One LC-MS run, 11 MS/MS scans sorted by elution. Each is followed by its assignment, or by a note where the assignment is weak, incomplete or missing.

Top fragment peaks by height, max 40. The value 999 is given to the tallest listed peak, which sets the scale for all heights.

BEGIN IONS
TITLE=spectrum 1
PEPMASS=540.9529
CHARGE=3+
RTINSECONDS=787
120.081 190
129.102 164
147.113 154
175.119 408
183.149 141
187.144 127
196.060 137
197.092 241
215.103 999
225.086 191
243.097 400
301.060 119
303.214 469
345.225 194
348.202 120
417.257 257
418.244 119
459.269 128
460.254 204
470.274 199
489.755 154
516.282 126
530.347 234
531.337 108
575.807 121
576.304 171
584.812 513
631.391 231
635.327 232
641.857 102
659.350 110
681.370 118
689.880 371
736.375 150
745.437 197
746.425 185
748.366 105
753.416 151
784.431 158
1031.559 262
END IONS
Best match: [Delta:H(2)C(2)]-ESPLHGTQNTINKR
Probability correct: 0.85
Runners-up: none of these, 0.15
Assignments: y1 at 175.119, y2 at 303.214, y3 at 417.257, y4 at 530.347, y5 at 631.391, y6 at 745.437, y9 at 1031.559, y9^2 at 516.282, y10^2 at 584.812, y12^2 at 689.880, y12^3 at 460.254, b2 at 243.097, b7 at 748.366, y10-H2O^2 at 575.807, y10-NH3^2 at 576.304, y12-NH3^2 at 681.370, b2-H2O at 225.086, a2 at 215.103, int PLH at 348.202

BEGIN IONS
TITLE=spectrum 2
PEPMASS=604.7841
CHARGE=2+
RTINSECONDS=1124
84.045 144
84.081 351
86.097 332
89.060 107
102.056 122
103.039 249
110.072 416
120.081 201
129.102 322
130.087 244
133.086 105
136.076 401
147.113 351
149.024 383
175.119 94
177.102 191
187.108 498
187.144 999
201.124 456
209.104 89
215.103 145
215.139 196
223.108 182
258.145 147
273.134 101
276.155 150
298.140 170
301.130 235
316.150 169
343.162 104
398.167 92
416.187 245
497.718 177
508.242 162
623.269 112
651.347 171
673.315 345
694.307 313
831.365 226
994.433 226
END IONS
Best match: TIYHADTMEK
Probability correct: 0.99
Assignments: y1 at 147.113, y2 at 276.155, y4 at 508.242, y5 at 623.269, y6 at 694.307, y7 at 831.365, y7^2 at 416.187, y8 at 994.433, y8^2 at 497.718, b2 at 215.139, y1-H2O at 129.102, y1-NH3 at 130.087, y2-H2O at 258.145, a2 at 187.144, int HA at 209.104, int YH-CO at 273.134, int YH at 301.130, imm E-H2O at 84.045, imm K-NH3 at 84.081, imm L/I at 86.097, imm E at 102.056, imm H at 110.072, imm Y at 136.076

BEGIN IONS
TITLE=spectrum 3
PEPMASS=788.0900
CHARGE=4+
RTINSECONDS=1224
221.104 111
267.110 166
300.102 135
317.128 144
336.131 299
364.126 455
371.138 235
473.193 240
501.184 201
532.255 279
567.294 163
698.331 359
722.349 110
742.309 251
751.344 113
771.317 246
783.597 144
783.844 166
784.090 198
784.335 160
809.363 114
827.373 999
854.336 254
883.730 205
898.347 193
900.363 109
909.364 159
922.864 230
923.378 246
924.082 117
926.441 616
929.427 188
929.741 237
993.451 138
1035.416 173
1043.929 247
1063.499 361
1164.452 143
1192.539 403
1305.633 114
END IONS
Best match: EN[Ammonia-loss]HHSFYHEHNYEHIEHVEMYTQR
Probability correct: 0.70
Runners-up: none of these, 0.30
Assignments: y4 at 567.294, y5 at 698.331, y6 at 827.373, y7 at 926.441, y8 at 1063.499, y8^2 at 532.255, y9 at 1192.539, y10 at 1305.633, y15^2 at 993.451, y17^3 at 751.344, y20^3 at 883.730, b3 at 364.126, b4 at 501.184, b7 at 898.347, b8 at 1035.416, b9 at 1164.452, b13^2 at 854.336, b14^2 at 922.864, b16^2 at 1043.929, y6-H2O at 809.363, a3 at 336.131, a4 at 473.193, precursor-H2O^4 at 783.597, precursor-NH3^4 at 783.844, int HE at 267.110, precursor-NH3^4+i at 784.090, precursor-NH3^4+2i at 784.335

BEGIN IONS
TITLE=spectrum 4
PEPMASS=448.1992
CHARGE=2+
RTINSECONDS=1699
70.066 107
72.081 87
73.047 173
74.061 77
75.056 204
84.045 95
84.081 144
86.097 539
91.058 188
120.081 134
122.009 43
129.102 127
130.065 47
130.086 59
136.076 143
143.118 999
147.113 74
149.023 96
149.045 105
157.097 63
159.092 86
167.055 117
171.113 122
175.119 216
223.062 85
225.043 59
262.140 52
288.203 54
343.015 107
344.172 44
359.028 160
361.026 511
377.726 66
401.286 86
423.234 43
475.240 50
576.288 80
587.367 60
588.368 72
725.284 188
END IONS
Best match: GIC[+45.9877]TNWR
Probability correct: 0.70
Runners-up: none of these, 0.30
Assignments: y1 at 175.119, y3 at 475.240, y4 at 576.288, y5 at 725.284, b2 at 171.113, y2-NH3 at 344.172, a2 at 143.118, imm T at 74.061, imm L/I at 86.097, imm W at 159.092

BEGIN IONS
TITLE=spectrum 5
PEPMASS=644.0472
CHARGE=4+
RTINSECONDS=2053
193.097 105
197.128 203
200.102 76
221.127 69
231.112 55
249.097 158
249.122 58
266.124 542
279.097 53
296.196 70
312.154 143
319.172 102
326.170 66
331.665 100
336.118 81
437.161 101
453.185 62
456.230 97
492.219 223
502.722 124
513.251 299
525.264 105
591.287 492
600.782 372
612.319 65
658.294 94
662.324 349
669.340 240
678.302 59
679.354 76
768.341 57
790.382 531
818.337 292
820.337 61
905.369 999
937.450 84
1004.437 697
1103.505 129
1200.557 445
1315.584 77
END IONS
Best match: HQPEVAQFTGYDPVVSC[+45.9877]GVGHGSR
Probability correct: 0.90
Assignments: y3 at 319.172, y4 at 456.230, y5 at 513.251, y6 at 612.319, y7 at 669.340, y8 at 818.337, y9 at 905.369, y9^2 at 453.185, y10 at 1004.437, y10^2 at 502.722, y11 at 1103.505, y12 at 1200.557, y12^2 at 600.782, y13 at 1315.584, y13^2 at 658.294, y15^2 at 768.341, b2 at 266.124, b4 at 492.219, b5 at 591.287, b6 at 662.324, b6^2 at 331.665, b7 at 790.382, b8 at 937.450, y7-H2O^2 at 326.170, b2-NH3 at 249.097, b12-H2O^2 at 678.302, int PV at 197.128, int AQ at 200.102, int FT-CO at 221.127, int FT-H2O at 231.112, int FT at 249.122, int YD at 279.097, int PVV at 296.196, int DPV at 312.154, int GYD at 336.118, int PEVAQ at 525.264

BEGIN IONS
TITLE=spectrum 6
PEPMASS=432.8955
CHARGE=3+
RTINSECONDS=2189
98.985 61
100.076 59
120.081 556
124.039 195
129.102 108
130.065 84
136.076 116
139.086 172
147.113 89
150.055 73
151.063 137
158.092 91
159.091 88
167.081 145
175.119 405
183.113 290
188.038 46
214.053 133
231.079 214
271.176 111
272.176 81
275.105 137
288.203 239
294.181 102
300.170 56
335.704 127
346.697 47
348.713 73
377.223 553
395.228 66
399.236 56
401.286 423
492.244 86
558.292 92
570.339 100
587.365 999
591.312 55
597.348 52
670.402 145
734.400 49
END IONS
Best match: KFTDVFYTFK via the M+1 peak
Probability correct: 0.95
Assignments: y1 at 147.113, y2 at 294.181, y3 at 395.228, y4 at 558.292, b4 at 492.244, b5 at 591.312, y1-H2O at 129.102, imm F at 120.081, imm Y at 136.076

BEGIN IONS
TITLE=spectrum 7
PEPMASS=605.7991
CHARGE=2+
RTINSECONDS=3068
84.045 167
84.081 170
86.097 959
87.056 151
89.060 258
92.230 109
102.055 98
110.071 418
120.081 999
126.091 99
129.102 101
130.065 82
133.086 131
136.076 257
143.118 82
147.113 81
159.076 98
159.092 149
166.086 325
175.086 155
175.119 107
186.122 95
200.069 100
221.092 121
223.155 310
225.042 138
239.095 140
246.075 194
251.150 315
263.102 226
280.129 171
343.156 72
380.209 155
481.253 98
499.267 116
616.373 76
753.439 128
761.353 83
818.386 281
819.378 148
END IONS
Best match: HIFTFDGLNF
Probability correct: 0.99
Assignments: y1 at 166.086, y2 at 280.129, b2 at 251.150, b4 at 499.267, b6 at 761.353, b7 at 818.386, y2-NH3 at 263.102, b3-H2O at 380.209, b4-H2O at 481.253, a2 at 223.155, imm L/I at 86.097, imm N at 87.056, imm H at 110.071, imm F at 120.081

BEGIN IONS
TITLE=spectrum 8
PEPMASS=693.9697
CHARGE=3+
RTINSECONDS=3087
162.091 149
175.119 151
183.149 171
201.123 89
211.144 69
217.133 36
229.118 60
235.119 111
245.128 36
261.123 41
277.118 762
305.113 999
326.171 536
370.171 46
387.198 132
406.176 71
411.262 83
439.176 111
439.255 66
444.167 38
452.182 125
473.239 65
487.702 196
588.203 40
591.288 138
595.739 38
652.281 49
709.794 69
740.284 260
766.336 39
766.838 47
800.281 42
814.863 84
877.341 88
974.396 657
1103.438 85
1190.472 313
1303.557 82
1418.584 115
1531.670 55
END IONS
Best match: [+26.0157]-YDFPLDISEPHC[+45.9877]GFPDR
Probability correct: 0.40
Runners-up: none of these, 0.60
Assignments: y1 at 175.119, y3 at 387.198, y5 at 591.288, y6 at 740.284, y7 at 877.341, y7^2 at 439.176, y8 at 974.396, y8^2 at 487.702, y9 at 1103.438, y10 at 1190.472, y10^2 at 595.739, y11 at 1303.557, y11^2 at 652.281, y12 at 1418.584, y12^2 at 709.794, y13 at 1531.670, y13^2 at 766.336, y14^2 at 814.863, b2 at 305.113, b3 at 452.182, y3-NH3 at 370.171, a1 at 162.091, a2 at 277.118, int PL-CO at 183.149, int IS at 201.123, int PL at 211.144, int FP-CO at 217.133, int LD at 229.118, int PH at 235.119, int FP at 245.128, int PLD at 326.171, int PLDI at 439.255, int DFPL at 473.239, int PHC[+45.9877]GF at 588.203, y13^2+i at 766.838

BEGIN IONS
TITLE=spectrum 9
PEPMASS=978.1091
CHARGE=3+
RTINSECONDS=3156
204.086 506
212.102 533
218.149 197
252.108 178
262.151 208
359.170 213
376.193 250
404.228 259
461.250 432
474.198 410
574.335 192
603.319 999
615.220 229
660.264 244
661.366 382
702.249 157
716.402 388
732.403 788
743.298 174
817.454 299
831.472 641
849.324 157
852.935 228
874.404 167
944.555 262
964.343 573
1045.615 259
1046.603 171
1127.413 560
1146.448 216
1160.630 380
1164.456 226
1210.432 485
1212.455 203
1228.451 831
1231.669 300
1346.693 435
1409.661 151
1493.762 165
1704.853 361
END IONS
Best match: HNSEM[Dioxidation]SFDFTPNFDADTLVASLGWAK
Probability correct: 0.85
Runners-up: none of these, 0.15
Assignments: y2 at 218.149, y3 at 404.228, y4 at 461.250, y5 at 574.335, y6 at 661.366, y7 at 732.403, y8 at 831.472, y9 at 944.555, y11 at 1160.630, y12 at 1231.669, y13 at 1346.693, y14 at 1493.762, y16 at 1704.853, y16^2 at 852.935, b2 at 252.108, b9 at 1127.413, b10 at 1228.451, int PN at 212.102, int PNF at 359.170, int PNFD at 474.198, int PNFDAD at 660.264

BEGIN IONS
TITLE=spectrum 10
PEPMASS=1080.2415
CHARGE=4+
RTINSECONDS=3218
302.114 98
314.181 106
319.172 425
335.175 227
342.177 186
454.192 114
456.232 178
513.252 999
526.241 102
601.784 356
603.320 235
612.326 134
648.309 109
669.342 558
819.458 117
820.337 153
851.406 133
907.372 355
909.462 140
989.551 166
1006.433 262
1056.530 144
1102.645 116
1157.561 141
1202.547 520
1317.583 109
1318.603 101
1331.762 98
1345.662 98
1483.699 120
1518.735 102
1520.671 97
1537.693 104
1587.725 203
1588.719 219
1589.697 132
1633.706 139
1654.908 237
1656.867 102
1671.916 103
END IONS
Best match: GGQVFQFFYM[+15.9949]VYPYHQPEVAQFTGYDPVVSC[+47.9847]GVGHGSR
Probability correct: 0.40
Runners-up: none of these, 0.60
Assignments: y3 at 319.172, y4 at 456.232, y5 at 513.252, y6 at 612.326, y7 at 669.342, y7^2 at 335.175, y8 at 820.337, y9 at 907.372, y9^2 at 454.192, y10 at 1006.433, y12 at 1202.547, y12^2 at 601.784, y13 at 1317.583, b4 at 342.177, a4 at 314.181, int PYHQ at 526.241

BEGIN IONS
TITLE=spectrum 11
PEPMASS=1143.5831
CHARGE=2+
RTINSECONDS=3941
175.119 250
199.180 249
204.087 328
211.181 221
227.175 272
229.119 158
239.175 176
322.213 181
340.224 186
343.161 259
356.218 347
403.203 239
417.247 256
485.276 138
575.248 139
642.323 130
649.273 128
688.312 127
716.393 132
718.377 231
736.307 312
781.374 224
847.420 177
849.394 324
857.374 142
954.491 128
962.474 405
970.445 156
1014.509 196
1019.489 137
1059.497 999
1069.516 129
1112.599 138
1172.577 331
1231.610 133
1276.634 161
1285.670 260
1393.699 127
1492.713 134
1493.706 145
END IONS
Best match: [Delta:H(2)C(2)]-LVTYYDIVDFDVTNLLNDK
Probability correct: 0.40
Runners-up: none of these, 0.60
Assignments: y6 at 716.393, b2 at 239.175, b3 at 340.224, b6 at 781.374, y9-NH3 at 1014.509, b3-H2O at 322.213, b4-H2O at 485.276, a2 at 211.181

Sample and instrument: The specimen is from Drosophila melanogaster. Conditions of this sample: material: larval hemolymph; genotype: fat body Mgat2-V5-TurboID (Golgi-targeted); treatment: wing disc ablation. The peptides result from digestion with trypsin. Instrument: Q Exactive, HCD.